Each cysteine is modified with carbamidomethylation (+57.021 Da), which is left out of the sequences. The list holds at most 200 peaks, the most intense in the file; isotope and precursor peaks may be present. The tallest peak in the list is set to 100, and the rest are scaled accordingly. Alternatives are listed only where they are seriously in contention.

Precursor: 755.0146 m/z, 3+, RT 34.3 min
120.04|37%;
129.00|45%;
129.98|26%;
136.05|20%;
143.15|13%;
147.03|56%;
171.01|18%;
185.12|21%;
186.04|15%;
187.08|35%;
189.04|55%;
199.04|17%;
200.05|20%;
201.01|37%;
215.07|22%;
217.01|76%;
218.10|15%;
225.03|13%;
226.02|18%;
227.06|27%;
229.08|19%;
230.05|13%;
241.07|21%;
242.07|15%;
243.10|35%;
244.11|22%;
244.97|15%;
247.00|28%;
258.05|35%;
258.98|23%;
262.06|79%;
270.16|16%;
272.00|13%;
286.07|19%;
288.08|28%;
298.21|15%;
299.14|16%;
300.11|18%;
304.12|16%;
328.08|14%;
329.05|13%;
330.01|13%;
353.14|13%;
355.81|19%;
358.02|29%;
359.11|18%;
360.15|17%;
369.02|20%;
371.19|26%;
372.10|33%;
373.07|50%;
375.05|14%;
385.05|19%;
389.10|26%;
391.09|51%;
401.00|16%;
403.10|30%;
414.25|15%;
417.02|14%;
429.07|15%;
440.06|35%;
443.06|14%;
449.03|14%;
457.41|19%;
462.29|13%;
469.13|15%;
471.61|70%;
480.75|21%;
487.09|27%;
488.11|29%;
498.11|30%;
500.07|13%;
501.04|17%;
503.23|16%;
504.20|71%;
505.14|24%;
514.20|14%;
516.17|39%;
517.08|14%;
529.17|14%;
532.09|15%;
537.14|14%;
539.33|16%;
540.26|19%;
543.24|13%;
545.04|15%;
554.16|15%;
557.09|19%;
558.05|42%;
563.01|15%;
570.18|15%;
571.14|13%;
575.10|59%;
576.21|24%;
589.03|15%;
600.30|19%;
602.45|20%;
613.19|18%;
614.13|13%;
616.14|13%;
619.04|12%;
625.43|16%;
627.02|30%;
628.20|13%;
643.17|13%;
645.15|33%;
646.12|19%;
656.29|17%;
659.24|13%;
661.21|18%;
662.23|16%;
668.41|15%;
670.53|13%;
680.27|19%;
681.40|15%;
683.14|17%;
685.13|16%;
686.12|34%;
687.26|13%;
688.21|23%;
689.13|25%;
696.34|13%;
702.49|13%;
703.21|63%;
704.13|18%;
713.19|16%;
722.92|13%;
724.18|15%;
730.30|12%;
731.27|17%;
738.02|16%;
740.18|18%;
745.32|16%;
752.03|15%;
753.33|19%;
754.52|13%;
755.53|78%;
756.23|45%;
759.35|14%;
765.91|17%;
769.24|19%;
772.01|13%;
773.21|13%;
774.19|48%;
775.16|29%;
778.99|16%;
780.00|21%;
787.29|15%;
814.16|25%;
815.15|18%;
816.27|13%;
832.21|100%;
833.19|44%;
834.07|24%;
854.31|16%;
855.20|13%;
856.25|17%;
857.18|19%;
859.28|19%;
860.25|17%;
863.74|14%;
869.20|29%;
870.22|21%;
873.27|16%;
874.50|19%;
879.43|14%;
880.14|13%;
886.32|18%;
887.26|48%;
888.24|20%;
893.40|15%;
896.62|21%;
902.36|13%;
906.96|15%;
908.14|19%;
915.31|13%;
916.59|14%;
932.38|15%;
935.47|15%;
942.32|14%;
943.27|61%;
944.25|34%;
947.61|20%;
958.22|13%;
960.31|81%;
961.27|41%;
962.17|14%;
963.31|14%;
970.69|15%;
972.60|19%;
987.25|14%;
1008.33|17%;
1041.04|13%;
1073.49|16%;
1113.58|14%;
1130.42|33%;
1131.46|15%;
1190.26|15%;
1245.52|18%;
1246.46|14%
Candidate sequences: {"SEADLEEIMDGLQEQALEDK": "99%"}
Molecular formula: C93H151N23O40S
Calculated mass: 2262.0209 Da
Share of listed intensity explained: 30%
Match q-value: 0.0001
Protein: Smrter, isoform G (Smr, M9PGZ8)
Position in protein: 945-964
Organism: Drosophila melanogaster
Order not fixed by the main ion series: S1-E2, A3-D4
Fragment assignments:
| m/z | ion |
|---|---|
| 147.03 | y1 |
| 262.06 | y2 |
| 391.09 | y3 |
| 504.20 | y4 |
| 575.10 | y5 |
| 703.21 | y6 |
| 832.21 | y7 |
| 960.31 | y8 |
| 1073.49 | y9 |
| 1130.42 | y10 |
| 1245.52 | y11 |
| 745.32 | y13++ |
| 874.50 | y15++ |
| 217.01 | b2 |
| 403.10 | b4 |
| 516.17 | b5 |
| 645.15 | b6 |
| 774.19 | b7 |
| 887.26 | b8 |
| 129.00 | y1-H2O |
| 385.05 | b4-H2O |
| 498.11 | b5-H2O |
| 189.04 | a2 |
| 288.08 | b3 or y5++ |
| 505.14 | y4 iso1 |
| 517.08 | b5 iso1 |
| 576.21 | y5 iso1 |
| 704.13 | y6 iso1 |
| 775.16 | b7 iso1 |
| 833.19 | y7 iso1 |
| 888.24 | b8 iso1 |
| 961.27 | y8 iso1 |
| 1131.46 | y10 iso1 |
| 1246.46 | y11 iso1 |

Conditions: Species in the dataset: Drosophila melanogaster and Homo sapiens. Proteolysis: trypsin. Acquisition was done on Orbitrap Fusion. The fragment scans are low resolution (about ±0.5 m/z).